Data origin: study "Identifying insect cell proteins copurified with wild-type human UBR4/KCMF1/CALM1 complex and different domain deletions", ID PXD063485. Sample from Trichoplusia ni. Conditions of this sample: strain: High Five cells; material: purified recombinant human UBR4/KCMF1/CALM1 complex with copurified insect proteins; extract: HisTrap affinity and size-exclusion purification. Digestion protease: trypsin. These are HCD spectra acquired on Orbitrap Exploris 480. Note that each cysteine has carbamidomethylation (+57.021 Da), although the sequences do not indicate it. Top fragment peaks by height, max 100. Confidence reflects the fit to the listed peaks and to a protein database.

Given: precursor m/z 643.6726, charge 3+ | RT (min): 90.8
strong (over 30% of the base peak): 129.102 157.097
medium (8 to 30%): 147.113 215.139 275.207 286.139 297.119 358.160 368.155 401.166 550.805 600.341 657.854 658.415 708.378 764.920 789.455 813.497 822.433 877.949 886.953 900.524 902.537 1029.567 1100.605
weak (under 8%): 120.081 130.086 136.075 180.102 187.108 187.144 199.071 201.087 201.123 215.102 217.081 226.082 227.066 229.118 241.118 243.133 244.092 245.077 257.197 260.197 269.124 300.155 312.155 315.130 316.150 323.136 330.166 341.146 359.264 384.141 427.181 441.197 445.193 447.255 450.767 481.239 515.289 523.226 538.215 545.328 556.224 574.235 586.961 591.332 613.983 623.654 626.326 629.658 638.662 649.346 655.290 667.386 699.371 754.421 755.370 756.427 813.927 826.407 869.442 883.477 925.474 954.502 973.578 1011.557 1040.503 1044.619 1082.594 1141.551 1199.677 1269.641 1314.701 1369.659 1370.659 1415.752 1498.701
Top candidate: [+43.0058]-IEDLTDVAESPLRGDKK
Reliability: 85%
Next best: -
PTMs: carbamylation on the N-terminus
Formula: C81H137N23O31
Calculated monoisotopic mass: 1927.9851 Da
Precursor mass error: +5.6 ppm
Explained intensity: 70%
Backbone bonds with an ion: 13 of 16
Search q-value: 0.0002
Neutral mass: 1927.996 Da
Order not fixed by the main ion series: P11-R13, G14-D15
Ions assigned:
147.113,y1+
275.207,y2+
447.255,y4+
813.497,y7+
900.524,y8+
450.767,y8++
1029.567,y9+
515.289,y9++
1100.605,y10+
550.805,y10++
1199.677,y11+
600.341,y11++
1314.701,y12+
657.854,y12++
1415.752,y13+
708.378,y13++
764.920,y14++
822.433,y15++
886.953,y16++
157.097,b1+
286.139,b2+
401.166,b3+
130.086,y1-NH3+
257.197,y2-H2O+
187.108,y3-NH3++
1011.557,y9-H2O+
1082.594,y10-H2O+
591.332,y11-H2O++
649.346,y12-NH3++
699.371,y13-H2O++
813.927,y15-NH3++
877.949,y16-H2O++
129.102,a1+
187.144,int(LT-CO)
199.071,int(TD-H2O)
201.087,int(AE)
201.123,int(DL-CO)
215.102,int(DV)
215.139,int(LT)
217.081,int(TD)
227.066,int(ED-H2O)
229.118,int(DL)
245.077,int(ED)
300.155,int(VAE)
312.155,int(DLT-H2O)
316.150,int(TDV)
330.166,int(DLT)
358.160,int(EDL)
445.193,int(DLTD)
667.386,int(PLRGDK)